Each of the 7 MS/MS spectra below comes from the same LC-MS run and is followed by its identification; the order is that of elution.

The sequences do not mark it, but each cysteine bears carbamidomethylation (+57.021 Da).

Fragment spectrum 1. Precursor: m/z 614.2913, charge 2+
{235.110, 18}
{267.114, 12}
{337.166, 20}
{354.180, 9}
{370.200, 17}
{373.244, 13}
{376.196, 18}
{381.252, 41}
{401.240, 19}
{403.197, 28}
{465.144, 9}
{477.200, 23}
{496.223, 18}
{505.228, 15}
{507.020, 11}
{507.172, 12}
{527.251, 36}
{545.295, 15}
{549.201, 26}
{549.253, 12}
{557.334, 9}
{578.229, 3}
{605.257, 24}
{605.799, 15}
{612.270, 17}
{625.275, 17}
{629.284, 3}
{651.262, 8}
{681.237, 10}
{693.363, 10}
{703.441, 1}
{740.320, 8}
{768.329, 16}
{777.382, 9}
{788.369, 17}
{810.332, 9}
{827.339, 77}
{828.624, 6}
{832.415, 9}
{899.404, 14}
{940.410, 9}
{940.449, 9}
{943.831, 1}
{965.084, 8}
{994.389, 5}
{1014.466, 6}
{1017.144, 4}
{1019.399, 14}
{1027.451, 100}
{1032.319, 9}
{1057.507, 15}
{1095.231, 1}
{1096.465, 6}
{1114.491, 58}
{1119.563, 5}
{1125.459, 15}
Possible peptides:
#1 ISSLSDGEYEK - almost certain
Mods: none; Elemental formula: C52H82N12O22; Taxon: Chlamydomonas reinhardtii; Observed mass: 1226.568 Da; Order not shown by the fragments: G7-K11
Ions assigned:
- a4, 373.244
- b4, 401.240
- y9-H2O++, 505.228
- y5, 625.275
- y6, 740.320
- y7, 827.339
- y8, 940.410
- y9, 1027.451
- y10-H2O, 1096.465
- y10, 1114.491

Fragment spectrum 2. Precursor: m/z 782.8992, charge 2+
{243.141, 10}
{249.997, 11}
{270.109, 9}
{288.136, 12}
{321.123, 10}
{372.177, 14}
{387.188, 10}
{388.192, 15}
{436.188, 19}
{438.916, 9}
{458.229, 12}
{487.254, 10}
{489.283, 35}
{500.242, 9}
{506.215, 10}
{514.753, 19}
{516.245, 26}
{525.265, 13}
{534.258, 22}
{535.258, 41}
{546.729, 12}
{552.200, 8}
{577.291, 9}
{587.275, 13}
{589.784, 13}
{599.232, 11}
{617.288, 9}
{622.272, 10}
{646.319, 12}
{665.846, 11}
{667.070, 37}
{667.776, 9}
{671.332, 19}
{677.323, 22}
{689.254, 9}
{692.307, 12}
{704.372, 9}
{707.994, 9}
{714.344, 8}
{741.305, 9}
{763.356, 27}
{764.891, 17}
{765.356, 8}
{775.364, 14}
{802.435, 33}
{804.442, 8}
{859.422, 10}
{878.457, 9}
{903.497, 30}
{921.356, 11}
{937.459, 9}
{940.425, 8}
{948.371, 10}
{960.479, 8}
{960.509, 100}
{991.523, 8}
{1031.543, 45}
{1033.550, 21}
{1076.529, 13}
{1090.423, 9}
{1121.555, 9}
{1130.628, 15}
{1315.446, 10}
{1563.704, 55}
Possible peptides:
#1 FASEVAGTAELGVTGR - highly likely
Mods: none; Elemental formula: C67H109N19O24; Observed mass: 1563.784 Da; Order not shown by the fragments: F1-E4, A9-L11, G12-R16
Ions assigned:
- b3-H2O, 288.136
- internal ASEV, 387.188
- y5, 489.283
- b5-H2O, 516.245
- b5, 534.258
- b6-H2O, 587.275
- b8, 763.356
- y8, 802.435
- y9, 903.497
- y10, 960.509
- y11, 1031.543
- b11, 1076.529
- y12, 1130.628

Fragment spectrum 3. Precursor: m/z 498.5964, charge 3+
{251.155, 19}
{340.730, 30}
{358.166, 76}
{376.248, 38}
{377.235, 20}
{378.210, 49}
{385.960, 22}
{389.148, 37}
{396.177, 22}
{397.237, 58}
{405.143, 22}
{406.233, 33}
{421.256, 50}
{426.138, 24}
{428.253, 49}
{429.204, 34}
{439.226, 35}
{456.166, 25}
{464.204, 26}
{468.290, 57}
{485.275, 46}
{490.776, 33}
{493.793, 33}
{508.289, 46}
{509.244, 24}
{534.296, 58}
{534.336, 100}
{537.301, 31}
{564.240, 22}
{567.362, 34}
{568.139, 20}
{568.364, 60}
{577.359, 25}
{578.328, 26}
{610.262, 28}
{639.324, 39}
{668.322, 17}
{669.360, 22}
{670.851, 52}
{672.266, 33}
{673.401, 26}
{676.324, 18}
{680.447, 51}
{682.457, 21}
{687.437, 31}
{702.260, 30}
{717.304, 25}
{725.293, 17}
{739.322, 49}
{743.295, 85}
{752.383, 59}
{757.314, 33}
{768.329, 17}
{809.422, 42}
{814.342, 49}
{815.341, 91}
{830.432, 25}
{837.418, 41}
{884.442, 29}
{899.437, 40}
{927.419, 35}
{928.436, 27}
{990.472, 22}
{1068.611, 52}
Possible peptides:
#1 GPCIDEAALVAHLK - highly likely
Mods: only the fixed ones; Elemental formula: C65H108N18O20S; Observed mass: 1492.767 Da; Order not shown by the fragments: G1-E6, A11-K14
Ions assigned:
- y6++, 340.730
- y7++, 376.248
- y4, 468.290
- y5, 567.362
- b6, 672.266
- y6, 680.447
- b7-H2O, 725.293
- b7, 743.295
- b8, 814.342
- b9, 927.419

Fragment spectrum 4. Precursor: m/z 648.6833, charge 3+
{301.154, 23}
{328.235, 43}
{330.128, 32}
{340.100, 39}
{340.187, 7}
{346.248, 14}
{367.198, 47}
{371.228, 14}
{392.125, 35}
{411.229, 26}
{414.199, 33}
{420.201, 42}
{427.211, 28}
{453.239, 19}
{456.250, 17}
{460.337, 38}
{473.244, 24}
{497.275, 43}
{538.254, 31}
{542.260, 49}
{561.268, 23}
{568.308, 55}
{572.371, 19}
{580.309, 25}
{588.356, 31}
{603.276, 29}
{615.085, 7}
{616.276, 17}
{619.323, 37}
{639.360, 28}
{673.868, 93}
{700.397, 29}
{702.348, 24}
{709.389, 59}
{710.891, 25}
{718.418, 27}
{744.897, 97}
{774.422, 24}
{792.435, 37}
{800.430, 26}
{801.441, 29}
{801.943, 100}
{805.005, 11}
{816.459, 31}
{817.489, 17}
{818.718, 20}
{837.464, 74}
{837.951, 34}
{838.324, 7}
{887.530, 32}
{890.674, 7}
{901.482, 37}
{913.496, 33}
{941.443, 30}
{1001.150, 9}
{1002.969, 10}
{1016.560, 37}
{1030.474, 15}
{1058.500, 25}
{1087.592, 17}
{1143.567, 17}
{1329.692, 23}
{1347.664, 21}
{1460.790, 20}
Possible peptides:
#1 AAEALAATSAAEAVEELKAK - highly likely
Mods: none; Elemental formula: C83H142N22O31; Taxon: Chlamydomonas reinhardtii; Observed mass: 1943.028 Da; Order not shown by the fragments: E3-A4, T8-A10, A13-L17, K18-K20
Ions assigned:
- y3-H2O, 328.235
- y3, 346.248
- internal ELK, 371.228
- b5, 456.250
- b7-H2O, 580.309
- y13++, 673.868
- y6-NH3, 700.397
- y14++, 709.389
- y15++, 744.897
- y16-H2O++, 792.435
- y16++, 801.441
- y8, 887.530
- y18++, 901.482
- y9, 1016.560
- y10, 1087.592
- y13-NH3, 1329.692

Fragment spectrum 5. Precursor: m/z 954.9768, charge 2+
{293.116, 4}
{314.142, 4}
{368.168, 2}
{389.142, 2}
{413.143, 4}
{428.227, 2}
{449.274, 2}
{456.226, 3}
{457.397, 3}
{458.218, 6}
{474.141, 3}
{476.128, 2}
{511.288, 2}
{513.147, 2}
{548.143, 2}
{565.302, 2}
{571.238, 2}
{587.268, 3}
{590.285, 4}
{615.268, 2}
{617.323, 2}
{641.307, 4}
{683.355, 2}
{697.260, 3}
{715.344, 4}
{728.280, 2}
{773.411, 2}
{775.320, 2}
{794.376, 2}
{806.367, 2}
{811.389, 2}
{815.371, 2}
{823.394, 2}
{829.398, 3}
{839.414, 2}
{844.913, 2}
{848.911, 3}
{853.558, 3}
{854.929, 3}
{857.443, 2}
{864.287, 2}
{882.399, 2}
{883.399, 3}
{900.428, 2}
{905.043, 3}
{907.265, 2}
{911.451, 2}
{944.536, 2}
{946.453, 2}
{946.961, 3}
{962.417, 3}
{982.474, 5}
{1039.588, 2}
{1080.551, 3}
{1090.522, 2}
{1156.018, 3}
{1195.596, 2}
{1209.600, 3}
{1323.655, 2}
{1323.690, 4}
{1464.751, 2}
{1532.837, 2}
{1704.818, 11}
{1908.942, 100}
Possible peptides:
#1 TLENELEVVEGMKFDR - highly likely
Mods: none; Elemental formula: C82H133N21O29S; Taxon: Chlamydomonas reinhardtii; Observed mass: 1907.939 Da; Order not shown by the fragments: T1-N4, E10-M12, K13-R16
Ions assigned:
- b4, 458.218
- y4, 565.302
- b5, 587.268
- b7-H2O, 811.389
- b7, 829.398
- y7, 882.399
- b8-NH3, 911.451
- precursor-NH3++, 946.453
- precursor-NH3++ M+1, 946.961
- y9, 1080.551
- b11-H2O, 1195.596
- y10, 1209.600
- precursor, 1908.942

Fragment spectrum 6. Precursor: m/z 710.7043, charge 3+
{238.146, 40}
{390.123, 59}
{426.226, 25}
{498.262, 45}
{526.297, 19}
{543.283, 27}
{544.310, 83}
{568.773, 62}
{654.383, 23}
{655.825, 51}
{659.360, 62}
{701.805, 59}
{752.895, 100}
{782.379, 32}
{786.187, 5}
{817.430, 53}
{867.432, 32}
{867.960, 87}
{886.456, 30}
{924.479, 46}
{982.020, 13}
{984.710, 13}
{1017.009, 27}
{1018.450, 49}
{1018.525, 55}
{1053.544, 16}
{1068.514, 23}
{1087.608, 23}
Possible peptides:
#1 PADLTEVSTEALMAEIQRR - highly likely
Mods: none; Elemental formula: C89H152N26O32S; Taxon: Chlamydomonas reinhardtii; Observed mass: 2129.091 Da; Order not shown by the fragments: A2-L4, E6-S8, T9-E10, A11-R19
Ions assigned:
- b5, 498.262
- y9++, 544.310
- y11++, 659.360
- y15++, 867.432
- y7-NH3, 886.456
- y18++, 1017.009
- y9, 1087.608

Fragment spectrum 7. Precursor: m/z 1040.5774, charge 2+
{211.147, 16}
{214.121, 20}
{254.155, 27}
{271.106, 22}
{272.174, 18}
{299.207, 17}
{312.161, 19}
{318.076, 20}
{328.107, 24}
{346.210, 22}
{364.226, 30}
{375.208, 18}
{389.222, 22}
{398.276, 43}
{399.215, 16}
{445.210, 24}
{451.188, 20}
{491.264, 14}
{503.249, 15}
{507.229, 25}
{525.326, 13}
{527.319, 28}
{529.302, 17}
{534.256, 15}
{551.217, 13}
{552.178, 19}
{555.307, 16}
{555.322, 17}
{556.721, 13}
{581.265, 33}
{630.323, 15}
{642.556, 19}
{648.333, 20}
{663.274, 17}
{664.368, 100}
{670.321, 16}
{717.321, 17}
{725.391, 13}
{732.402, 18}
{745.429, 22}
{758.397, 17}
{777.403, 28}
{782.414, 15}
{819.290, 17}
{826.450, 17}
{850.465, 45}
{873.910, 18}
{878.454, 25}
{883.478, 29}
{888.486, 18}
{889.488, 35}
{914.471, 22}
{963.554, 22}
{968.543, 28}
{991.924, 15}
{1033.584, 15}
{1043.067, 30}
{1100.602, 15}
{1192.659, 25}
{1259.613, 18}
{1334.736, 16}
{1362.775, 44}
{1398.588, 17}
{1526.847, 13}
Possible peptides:
#1 AAAIVEYGLQTISVPLGYSK - highly likely
Mods: none; Elemental formula: C96H154N22O29; Taxon: Chlamydomonas reinhardtii; Observed mass: 2079.140 Da; Order not shown by the fragments: I4-E6, G8-L9, Q10-T11, S13-V14, P15-K20
Ions assigned:
- b3, 214.121
- a6, 527.319
- b6, 555.307
- y6, 664.368
- y7-H2O, 745.429
- y8, 850.465
- b9, 888.486
- y9, 963.554
- y11, 1192.659
- y13, 1362.775

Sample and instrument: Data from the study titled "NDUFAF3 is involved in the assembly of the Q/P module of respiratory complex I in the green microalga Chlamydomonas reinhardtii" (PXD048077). The material is from Chlamydomonas reinhardtii. The study asks how mitochondrial complex I, including the ferredoxin bridge and carbonic anhydrase domain, is assembled in Chlamydomonas reinhardtii, focusing on the assembly factor NDUFAF3. Mitochondria from a strain with C-terminally 3xFLAG-tagged NDUFAF3 were used for anti-FLAG immunoprecipitations, compared with wild-type mitochondria. Protein G immunoprecipitations with or without TYKY antibodies were also run, and interacting proteins were identified by mass spectrometry. Experimental condition: material: purified mitochondria; extract: immunoprecipitation eluate. Digestion: trypsin. MS/MS acquired on Q Exactive.